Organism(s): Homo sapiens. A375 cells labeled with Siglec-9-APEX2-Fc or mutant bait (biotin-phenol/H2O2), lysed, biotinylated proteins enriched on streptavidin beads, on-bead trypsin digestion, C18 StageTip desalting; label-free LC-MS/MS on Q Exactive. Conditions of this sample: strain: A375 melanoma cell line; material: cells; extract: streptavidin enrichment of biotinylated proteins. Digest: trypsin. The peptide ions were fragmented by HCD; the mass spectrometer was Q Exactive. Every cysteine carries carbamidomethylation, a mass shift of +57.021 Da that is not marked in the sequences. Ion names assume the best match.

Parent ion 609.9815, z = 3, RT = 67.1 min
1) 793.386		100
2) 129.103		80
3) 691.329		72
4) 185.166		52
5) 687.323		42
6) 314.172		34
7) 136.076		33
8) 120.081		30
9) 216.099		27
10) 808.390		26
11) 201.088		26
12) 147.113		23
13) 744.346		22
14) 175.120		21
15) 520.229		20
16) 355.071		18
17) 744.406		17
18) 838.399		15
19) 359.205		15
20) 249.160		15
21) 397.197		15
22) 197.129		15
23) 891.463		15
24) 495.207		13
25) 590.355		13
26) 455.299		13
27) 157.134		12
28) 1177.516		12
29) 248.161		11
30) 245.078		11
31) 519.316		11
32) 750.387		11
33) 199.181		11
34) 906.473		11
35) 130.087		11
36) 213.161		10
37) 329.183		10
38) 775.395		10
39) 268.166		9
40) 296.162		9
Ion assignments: immonium F = 120.08, y1-H2O = 129.10, y1-NH3 = 130.09, y1 = 147.11, a2 = 185.17, b2 = 213.16, b5-NH3++ = 268.17, b4 = 455.30, y4 = 495.21, y12++ = 687.32, y6 = 691.33, y13++ = 744.35, y14++ = 808.39, y7 = 838.40, y10 = 1177.52
Top hit: VIKNPVSDHFPVGCMK - 99%
Elemental formula: C81H130N22O22S2 | Precursor error: +3.0 ppm | Backbone bonds with an ion: 8 of 15 | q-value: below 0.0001 | From protein: Ribosomal RNA small subunit methyltransferase NEP1 (EMG1, Q92979) | Organism: Homo sapiens | Order not shown by the fragments: V1-I2, P5-V6, S7-H9, P11-V12, G13-M15